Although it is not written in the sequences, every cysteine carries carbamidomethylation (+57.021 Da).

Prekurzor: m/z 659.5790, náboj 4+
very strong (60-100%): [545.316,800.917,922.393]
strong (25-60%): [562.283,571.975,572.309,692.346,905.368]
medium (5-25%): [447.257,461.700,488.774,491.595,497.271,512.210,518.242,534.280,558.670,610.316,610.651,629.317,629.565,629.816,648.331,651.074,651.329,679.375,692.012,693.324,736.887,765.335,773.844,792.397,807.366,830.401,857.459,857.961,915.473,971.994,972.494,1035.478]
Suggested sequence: LMRHDPLLIPGNDQIDNMDSNVK
Reliability: 90%
Other possibilities: none in contention
Modified residues: none | Formula: C111H183N33O37S2 | Theoretical neutral mass: 2634.2894 Da | Explained intensity: 89% | Backbone bonds with an ion: 10 of 22 | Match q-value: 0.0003 | Taxon: Mus musculus | Observed mass: 2634.287 Da | Order taken from the database: L1-L8, P10-N12, S20-K23
Ion assignments: y4+ (447.257), y5+ +D (562.283), y6+ +M (693.324), y7+ +N (807.366), y8+ +D (922.393), y8++ (461.700), y9+ +I (1035.478), y9++ (518.242), y14++ (773.844), b8++ (488.774), b9++ +I (545.316), b12++ +PGN (679.375), b13++ +D (736.887), b13+++ (491.595), b14++ +Q (800.917), b14+++ (534.280), b15++ +I (857.459), b15+++ (571.975), b16+++ +D (610.316), b17++ +N (971.994), b17+++ (648.331), b18+++ +M (692.012), y8-NH3+ (905.368), y14-NH3++ (765.335), b14-NH3++ (792.397), internal PGNDQ (512.210), b15+++ iso1 (572.309), b16+++ iso1 (610.651), b18+++ iso1 (692.346), b15++ iso1 (857.961), b17++ iso1 (972.494)

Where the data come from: Species of origin: Mus musculus. The sample: run type: fraction series; strain: C57BL/6; material: hippocampus; extract: synaptosome fraction; treatment: DSSO cross-linking; fraction: SCX fraction 19. Proteins were proteolysed with trypsin. Acquired on LTQ Orbitrap Elite with CID.